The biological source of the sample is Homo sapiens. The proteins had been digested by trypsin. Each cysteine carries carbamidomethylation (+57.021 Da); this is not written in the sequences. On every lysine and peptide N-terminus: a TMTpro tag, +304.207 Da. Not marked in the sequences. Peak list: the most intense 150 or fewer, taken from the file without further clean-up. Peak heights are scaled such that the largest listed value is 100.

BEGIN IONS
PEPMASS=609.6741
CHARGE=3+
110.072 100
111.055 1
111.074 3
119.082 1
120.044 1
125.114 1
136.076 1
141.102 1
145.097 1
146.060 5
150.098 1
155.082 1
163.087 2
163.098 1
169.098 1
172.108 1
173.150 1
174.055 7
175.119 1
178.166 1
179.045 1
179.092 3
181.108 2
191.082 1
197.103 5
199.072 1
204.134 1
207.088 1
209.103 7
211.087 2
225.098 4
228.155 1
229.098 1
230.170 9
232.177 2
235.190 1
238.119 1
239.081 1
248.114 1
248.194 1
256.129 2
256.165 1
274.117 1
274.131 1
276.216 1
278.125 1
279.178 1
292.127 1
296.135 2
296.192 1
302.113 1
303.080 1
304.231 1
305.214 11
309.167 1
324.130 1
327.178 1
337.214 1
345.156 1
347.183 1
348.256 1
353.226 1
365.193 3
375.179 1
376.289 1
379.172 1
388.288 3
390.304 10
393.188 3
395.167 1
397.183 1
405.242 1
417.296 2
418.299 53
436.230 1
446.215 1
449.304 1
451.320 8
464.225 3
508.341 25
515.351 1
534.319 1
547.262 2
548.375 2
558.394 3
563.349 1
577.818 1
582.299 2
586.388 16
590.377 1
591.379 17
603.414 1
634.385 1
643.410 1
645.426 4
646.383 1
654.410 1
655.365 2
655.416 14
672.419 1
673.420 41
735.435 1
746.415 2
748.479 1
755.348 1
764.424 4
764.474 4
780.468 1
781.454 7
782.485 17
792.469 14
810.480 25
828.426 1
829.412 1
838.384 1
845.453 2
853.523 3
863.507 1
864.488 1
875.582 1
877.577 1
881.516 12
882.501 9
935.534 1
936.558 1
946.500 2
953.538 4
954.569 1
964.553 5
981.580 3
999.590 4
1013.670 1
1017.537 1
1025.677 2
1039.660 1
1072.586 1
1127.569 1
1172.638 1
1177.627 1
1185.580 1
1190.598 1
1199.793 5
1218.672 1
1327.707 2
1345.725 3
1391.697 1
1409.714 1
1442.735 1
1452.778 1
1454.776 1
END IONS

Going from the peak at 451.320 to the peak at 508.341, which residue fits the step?
Peak-to-peak difference 57.021; matches glycine (G), residue mass 57.021.

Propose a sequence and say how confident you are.
LPASHATW[Trp->Kynurenin]M[Oxidation]GK
P(correct): 0.90

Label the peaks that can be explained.
451.32: y1
508.34: y2
845.45: y4
946.50: y5
1017.54: y6
1409.71: y10
418.30: b1
515.35: b2
586.39: b3
673.42: b4
810.48: b5
881.52: b6
1172.64: b8
591.38: y3-CH4SO
781.45: y4-CH4SO
828.43: y4-NH3
882.50: y5-CH4SO
953.54: y6-CH4SO
1177.63: y8-CH4SO
1345.73: y10-CH4SO
1391.70: y10-H2O
655.42: b4-H2O
792.47: b5-H2O
863.51: b6-H2O
964.55: b7-H2O
577.82: b8-H2O^2
390.30: a1
558.39: a3
645.43: a4
782.49: a5
853.52: a6
141.10: int. PA-CO
169.10: int. PA
181.11: int. HA-CO
197.10: int. SH-CO
207.09: int. SH-H2O
209.10: int. HA
225.10: int. SH
238.12: int. PAS-H2O
256.13: int. PAS
274.12: int. TW[Trp->Kynurenin]-H2O
278.13: int. ASH-H2O
292.13: int. TW[Trp->Kynurenin]
296.14: int. ASH
393.19: int. PASH
397.18: int. SHAT
464.23: int. PASHA
110.07: immonium H
305.21: intact tag
111.07: immonium H iso1

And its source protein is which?
Xaa-Pro dipeptidase (PEPD, P12955), residues 100 to 110.

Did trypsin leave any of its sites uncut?
Missed cleavages: none.

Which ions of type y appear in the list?
y1, y2, y4, y5, y6 and y10.

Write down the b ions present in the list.
b1, b2, b3, b4, b5, b6 and b8.